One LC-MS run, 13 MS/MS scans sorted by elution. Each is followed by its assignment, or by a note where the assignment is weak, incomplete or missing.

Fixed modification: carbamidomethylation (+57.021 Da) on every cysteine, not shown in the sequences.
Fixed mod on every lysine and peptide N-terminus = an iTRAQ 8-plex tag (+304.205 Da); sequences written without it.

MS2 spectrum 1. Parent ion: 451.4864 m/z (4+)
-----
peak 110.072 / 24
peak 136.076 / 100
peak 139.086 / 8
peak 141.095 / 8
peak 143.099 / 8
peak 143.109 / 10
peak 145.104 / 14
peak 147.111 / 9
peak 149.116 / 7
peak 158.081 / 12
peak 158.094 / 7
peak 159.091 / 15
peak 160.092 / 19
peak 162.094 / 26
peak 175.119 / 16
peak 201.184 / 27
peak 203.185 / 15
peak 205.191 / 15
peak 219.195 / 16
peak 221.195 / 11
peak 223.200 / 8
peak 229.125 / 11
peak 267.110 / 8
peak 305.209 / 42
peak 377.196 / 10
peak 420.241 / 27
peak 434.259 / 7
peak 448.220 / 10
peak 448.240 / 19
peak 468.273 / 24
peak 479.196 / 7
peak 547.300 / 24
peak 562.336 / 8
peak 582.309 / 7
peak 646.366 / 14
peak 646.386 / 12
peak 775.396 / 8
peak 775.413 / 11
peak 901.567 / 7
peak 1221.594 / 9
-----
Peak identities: 136.08 -> imm(Y), 305.21 -> whole tag, 110.07 -> imm(H), 547.30 -> y(5), 468.27 -> b(1), 448.24 -> y(4), 175.12 -> y(1), 646.37 -> y(6), 775.41 -> y(7), 377.20 -> y(3), 448.22 -> y(8)-NH3^2+, 1221.59 -> y(11), 582.31 -> b(2), 158.09 -> y(1)-NH3
Peptide: YNPPDHEVVAMAR (prob. 99%)
Theoretical neutral mass: 1801.9088 Da
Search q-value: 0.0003

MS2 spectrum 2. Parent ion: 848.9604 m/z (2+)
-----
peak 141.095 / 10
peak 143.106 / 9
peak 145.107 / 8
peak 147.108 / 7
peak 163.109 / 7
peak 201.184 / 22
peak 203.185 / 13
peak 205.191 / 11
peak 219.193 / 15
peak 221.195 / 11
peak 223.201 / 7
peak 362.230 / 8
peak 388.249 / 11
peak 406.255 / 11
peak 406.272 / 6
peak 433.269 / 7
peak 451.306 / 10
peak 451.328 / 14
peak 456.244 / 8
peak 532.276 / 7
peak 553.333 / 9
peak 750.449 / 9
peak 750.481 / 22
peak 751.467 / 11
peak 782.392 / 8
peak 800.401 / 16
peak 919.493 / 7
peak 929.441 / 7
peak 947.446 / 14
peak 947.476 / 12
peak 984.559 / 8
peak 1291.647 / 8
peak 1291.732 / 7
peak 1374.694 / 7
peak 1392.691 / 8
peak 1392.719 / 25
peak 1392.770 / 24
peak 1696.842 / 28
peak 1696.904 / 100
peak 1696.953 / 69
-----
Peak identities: 1696.90 -> precursor, 750.48 -> y(4), 800.40 -> b(4), 947.45 -> b(5), 406.26 -> b(1), 451.31 -> y(1), 553.33 -> b(2), 1291.65 -> y(8), 984.56 -> y(6), 782.39 -> b(4)-H2O, 929.44 -> b(5)-H2O
Peptide: TFCSFPTTK (prob. 99%)
Theoretical neutral mass: 1695.9116 Da
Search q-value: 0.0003

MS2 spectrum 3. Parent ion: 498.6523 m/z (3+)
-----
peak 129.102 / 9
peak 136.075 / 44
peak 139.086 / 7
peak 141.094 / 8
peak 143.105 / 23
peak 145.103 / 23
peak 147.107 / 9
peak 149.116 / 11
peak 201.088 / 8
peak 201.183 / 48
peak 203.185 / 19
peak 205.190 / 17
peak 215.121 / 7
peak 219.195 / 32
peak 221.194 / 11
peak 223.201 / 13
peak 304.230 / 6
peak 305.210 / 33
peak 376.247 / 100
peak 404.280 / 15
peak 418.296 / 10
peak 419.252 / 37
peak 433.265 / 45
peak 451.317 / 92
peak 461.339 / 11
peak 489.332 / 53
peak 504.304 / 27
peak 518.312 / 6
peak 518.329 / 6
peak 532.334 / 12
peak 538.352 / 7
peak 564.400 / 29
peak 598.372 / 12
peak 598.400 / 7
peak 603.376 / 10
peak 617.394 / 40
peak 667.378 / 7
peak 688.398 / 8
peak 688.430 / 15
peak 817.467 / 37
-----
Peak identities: 376.25 -> b(1), 451.32 -> y(1), 489.33 -> b(2), 617.39 -> b(3), 817.47 -> b(5), 305.21 -> whole tag, 564.40 -> y(2), 688.43 -> b(4), 461.34 -> a(2), 201.09 -> int. AE
Peptide: AIQAELLK (prob. 99%)
Theoretical neutral mass: 1492.9438 Da
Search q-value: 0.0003
Organism: Felis catus

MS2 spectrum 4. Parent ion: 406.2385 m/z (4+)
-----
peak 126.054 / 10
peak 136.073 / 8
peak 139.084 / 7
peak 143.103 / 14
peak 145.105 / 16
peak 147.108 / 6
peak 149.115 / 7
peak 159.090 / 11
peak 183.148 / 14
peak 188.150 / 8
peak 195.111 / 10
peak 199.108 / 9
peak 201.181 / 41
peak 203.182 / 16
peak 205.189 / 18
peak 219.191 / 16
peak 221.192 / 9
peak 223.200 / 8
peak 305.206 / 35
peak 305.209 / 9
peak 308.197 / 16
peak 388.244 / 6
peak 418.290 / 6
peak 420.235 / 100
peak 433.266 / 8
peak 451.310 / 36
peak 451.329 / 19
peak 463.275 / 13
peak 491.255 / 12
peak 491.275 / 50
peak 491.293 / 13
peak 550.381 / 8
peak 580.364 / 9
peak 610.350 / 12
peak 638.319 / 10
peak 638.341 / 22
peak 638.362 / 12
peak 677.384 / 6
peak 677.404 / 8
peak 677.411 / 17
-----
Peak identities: 420.24 -> b(1), 491.28 -> b(2), 451.31 -> y(1), 638.34 -> b(3), 677.41 -> y(3), 308.20 -> int. PPL, 463.28 -> a(2), 610.35 -> a(3), 580.36 -> y(2), 305.21 -> whole tag
Peptide: DAFPPLPEK (prob. 99%)
Theoretical neutral mass: 1620.9337 Da
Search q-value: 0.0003
Organism: Felis catus

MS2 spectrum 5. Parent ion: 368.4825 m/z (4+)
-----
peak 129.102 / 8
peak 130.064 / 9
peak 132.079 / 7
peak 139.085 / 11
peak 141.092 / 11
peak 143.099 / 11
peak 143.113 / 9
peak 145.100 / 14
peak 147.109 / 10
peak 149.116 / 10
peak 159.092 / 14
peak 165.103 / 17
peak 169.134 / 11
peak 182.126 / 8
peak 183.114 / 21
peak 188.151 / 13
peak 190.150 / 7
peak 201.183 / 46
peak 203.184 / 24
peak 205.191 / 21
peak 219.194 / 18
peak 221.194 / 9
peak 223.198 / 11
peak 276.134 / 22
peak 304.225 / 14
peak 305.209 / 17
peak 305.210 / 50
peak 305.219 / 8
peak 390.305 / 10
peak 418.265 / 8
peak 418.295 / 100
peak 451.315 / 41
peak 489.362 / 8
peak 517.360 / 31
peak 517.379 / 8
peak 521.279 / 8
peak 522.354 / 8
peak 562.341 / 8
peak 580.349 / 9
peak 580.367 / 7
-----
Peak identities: 418.30 -> b(1), 305.21 -> whole tag, 451.32 -> y(1), 517.36 -> b(2), 390.31 -> a(1), 562.34 -> y(2)-H2O, 489.36 -> a(2), 580.37 -> y(2)
Peptide: LVFQVEK (prob. 98%)
Theoretical neutral mass: 1469.9067 Da
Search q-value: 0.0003
Organism: Felis catus

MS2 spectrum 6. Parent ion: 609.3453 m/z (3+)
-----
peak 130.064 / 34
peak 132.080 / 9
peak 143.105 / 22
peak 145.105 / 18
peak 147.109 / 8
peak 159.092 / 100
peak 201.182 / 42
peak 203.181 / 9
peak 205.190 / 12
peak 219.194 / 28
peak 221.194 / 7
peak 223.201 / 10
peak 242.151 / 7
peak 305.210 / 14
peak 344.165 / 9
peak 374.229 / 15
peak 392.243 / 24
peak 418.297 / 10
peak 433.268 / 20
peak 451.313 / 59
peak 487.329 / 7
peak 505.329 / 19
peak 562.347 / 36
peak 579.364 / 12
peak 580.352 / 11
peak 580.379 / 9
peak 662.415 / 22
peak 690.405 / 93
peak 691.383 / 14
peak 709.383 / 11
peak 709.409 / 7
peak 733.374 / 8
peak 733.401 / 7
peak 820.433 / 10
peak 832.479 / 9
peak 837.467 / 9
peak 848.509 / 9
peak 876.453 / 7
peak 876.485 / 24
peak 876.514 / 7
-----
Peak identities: 159.09 -> imm(W), 690.41 -> b(4), 451.31 -> y(1), 562.35 -> b(3), 392.24 -> b(1), 876.49 -> b(5), 662.42 -> a(4), 505.33 -> b(2), 305.21 -> whole tag, 691.38 -> y(3)-H2O, 709.38 -> y(9)-NH3^2+, 580.35 -> y(2), 820.43 -> y(4)-NH3, 837.47 -> y(4), 709.41 -> y(3), 242.15 -> int. LQ
Peptide: SLGQWLQEEK (prob. 99%)
Theoretical neutral mass: 1825.0195 Da
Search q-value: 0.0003
Organism: Felis catus

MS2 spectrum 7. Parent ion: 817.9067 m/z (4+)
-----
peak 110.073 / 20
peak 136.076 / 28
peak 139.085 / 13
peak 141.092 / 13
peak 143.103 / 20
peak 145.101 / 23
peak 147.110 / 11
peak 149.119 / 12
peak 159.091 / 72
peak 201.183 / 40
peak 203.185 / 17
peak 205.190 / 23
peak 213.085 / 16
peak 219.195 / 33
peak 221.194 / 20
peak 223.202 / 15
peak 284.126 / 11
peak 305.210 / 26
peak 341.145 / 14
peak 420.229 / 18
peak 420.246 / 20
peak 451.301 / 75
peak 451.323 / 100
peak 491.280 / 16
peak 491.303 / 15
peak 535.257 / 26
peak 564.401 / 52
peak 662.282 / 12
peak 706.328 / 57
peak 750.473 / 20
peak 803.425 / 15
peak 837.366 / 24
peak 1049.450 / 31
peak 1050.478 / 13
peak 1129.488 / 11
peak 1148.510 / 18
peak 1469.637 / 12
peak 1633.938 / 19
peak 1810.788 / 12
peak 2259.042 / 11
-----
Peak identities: 451.32 -> y(1), 159.09 -> imm(W), 706.33 -> b(4), 564.40 -> y(2), 1049.45 -> b(7), 305.21 -> whole tag, 535.26 -> b(2), 837.37 -> b(5), 110.07 -> imm(H), 420.25 -> b(1), 750.47 -> y(3), 1148.51 -> b(8), 213.09 -> int. PD, 341.15 -> int. PQD, 662.28 -> int. PSHPQD, 1469.64 -> b(11)
Peptide: DDGNMPDVPSHPQDPEGPSLEWLK (prob. 90%)
Theoretical neutral mass: 3267.5968 Da
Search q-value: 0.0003
Organism: Felis catus

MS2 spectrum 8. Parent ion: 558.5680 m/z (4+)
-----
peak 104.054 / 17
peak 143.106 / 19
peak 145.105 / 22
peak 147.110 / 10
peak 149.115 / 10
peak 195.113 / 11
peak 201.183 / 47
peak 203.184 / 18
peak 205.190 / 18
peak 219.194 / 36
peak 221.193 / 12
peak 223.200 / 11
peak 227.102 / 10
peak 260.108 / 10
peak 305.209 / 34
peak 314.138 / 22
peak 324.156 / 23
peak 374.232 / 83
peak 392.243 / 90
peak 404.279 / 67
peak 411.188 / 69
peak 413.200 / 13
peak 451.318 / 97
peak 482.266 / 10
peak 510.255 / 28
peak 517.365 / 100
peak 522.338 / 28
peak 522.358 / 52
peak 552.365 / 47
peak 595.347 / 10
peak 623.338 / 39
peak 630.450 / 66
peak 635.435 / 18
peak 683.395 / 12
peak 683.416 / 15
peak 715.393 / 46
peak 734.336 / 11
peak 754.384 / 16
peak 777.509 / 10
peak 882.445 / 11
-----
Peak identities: 451.32 -> y(1), 392.24 -> b(1), 411.19 -> int. PPTD, 522.36 -> y(2), 715.39 -> b(4), 623.34 -> int. PPTDVL, 510.26 -> int. PPTDV, 324.16 -> int. PPE, 635.44 -> y(3), 104.05 -> imm(M), 413.20 -> int. PTDV
Peptide: SPPEPPTDVLMQLAK (prob. 90%)
Theoretical neutral mass: 2230.2493 Da
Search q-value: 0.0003
Organism: Felis catus

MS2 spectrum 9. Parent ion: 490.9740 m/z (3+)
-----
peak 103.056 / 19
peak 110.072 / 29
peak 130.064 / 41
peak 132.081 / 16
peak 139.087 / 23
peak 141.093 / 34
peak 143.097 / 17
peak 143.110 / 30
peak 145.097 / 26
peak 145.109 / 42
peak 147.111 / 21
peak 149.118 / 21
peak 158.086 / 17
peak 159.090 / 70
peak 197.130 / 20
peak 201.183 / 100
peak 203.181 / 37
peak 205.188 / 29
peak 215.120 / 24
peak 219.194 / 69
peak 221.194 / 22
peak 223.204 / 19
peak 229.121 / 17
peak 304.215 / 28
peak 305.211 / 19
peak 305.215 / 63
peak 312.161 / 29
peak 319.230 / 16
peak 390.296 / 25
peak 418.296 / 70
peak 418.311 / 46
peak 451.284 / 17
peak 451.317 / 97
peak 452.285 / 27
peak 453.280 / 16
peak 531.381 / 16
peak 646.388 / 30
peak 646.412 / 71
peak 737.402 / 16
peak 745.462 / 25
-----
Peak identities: 451.32 -> y(1), 646.41 -> b(3), 418.30 -> b(1), 390.30 -> a(1), 745.46 -> b(4), 305.21 -> whole tag, 531.38 -> b(2)
Peptide: ILDVFQK (prob. 95%)
Theoretical neutral mass: 1469.9067 Da
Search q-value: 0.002
Organism: Felis catus

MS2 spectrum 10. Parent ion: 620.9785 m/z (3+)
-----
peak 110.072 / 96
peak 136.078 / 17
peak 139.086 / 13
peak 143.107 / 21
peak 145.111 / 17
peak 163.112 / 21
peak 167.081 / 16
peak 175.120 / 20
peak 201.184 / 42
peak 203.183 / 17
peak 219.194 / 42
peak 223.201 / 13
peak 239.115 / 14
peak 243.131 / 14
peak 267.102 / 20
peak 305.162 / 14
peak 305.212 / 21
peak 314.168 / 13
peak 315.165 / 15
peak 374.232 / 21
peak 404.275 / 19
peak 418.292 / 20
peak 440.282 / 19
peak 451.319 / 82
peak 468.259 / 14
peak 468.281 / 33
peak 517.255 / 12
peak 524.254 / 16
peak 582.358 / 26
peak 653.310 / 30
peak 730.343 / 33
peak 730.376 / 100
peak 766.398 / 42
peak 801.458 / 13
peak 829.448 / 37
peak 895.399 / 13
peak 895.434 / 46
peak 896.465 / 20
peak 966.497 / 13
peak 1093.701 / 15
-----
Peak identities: 730.38 -> b(3), 110.07 -> imm(H), 895.43 -> y(7), 766.40 -> y(6), 829.45 -> b(4), 468.28 -> b(1), 653.31 -> y(5), 305.21 -> whole tag, 175.12 -> y(1), 440.28 -> a(1), 136.08 -> imm(Y), 305.16 -> y(2)-NH3, 966.50 -> b(5)
Peptide: YFDVHELEAMFR (prob. 99%)
Theoretical neutral mass: 1859.9183 Da
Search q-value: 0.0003
Organism: Felis catus

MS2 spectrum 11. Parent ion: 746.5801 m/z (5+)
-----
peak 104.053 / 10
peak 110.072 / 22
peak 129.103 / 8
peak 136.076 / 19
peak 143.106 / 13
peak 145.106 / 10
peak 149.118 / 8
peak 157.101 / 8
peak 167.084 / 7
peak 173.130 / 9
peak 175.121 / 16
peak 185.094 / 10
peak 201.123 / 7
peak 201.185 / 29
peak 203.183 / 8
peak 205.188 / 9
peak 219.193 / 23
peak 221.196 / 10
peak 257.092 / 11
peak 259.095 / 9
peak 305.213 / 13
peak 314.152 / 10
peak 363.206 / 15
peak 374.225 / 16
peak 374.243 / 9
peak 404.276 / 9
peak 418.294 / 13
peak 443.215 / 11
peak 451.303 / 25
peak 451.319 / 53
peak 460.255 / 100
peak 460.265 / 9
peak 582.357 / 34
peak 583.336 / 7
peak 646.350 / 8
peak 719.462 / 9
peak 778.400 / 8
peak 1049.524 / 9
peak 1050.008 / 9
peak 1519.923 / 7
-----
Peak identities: 460.26 -> y(4), 110.07 -> imm(H), 136.08 -> imm(Y), 175.12 -> y(1), 363.21 -> y(3), 418.29 -> b(1), 305.21 -> whole tag, 719.46 -> b(4), 1050.01 -> b(16)^2+, 646.35 -> y(6)
Peptide: LTSLSDQYVSHFETEGPHVLLYFDSVPTSR (prob. 60%)

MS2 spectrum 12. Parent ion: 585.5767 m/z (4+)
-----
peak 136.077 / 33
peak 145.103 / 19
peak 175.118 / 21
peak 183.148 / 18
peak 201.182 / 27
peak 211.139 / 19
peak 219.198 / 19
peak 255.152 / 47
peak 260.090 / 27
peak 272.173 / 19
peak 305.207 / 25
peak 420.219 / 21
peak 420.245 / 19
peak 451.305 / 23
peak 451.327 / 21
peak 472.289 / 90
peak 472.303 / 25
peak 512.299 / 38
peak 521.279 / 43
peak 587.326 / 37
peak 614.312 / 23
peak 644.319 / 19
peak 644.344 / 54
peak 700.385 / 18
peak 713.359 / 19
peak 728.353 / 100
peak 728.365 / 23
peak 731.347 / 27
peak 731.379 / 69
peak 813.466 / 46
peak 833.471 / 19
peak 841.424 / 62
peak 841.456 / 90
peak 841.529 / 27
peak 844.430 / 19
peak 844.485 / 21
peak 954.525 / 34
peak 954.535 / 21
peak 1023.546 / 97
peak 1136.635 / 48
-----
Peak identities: 1023.55 -> b(7)-H2O, 841.46 -> b(5), 472.29 -> y(4), 731.38 -> y(7), 644.34 -> y(6), 1136.64 -> b(8)-H2O, 255.15 -> y(2)-NH3, 521.28 -> b(7)^2+, 587.33 -> y(5), 260.09 -> int. SGD, 728.37 -> b(4), 614.31 -> b(3), 954.54 -> b(6), 175.12 -> y(1), 272.17 -> y(2), 713.36 -> y(7)-H2O, 420.25 -> b(1)
Peptide: DGHNLISLLEVLSGDSLPR (prob. 99%)
Theoretical neutral mass: 2338.2799 Da
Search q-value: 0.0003
Organism: Felis catus

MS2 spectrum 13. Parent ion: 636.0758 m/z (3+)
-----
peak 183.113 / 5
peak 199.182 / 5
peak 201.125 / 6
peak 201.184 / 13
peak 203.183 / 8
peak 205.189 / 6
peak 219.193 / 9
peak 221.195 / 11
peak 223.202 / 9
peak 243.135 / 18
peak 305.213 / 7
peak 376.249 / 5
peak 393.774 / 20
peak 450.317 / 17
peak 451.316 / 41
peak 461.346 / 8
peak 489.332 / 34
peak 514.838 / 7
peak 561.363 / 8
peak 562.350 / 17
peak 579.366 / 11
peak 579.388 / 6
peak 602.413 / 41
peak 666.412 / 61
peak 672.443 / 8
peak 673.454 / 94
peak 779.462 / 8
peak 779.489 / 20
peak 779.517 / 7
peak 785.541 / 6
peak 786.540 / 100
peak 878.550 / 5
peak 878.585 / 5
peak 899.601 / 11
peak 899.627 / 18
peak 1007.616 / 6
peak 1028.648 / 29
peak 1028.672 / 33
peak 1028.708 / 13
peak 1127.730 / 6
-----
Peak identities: 786.54 -> b(5), 602.41 -> b(3), 489.33 -> b(2), 899.63 -> b(6), 461.35 -> a(2), 305.21 -> whole tag, 1007.62 -> y(11), 376.25 -> b(1)
Peptide: ALLLALAGALLAPPAAR (prob. 85%)
Theoretical neutral mass: 1905.2082 Da
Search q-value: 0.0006
Organism: Felis catus

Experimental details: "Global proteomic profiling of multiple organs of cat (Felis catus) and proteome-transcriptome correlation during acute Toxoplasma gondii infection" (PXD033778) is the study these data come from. The biological source of the sample is Felis catus. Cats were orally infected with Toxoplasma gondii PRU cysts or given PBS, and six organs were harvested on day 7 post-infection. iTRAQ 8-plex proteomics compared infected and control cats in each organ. Sample conditions: time: 7 days post-infection. Digestion of the proteins employed trypsin. Spectra from TripleTOF 5600.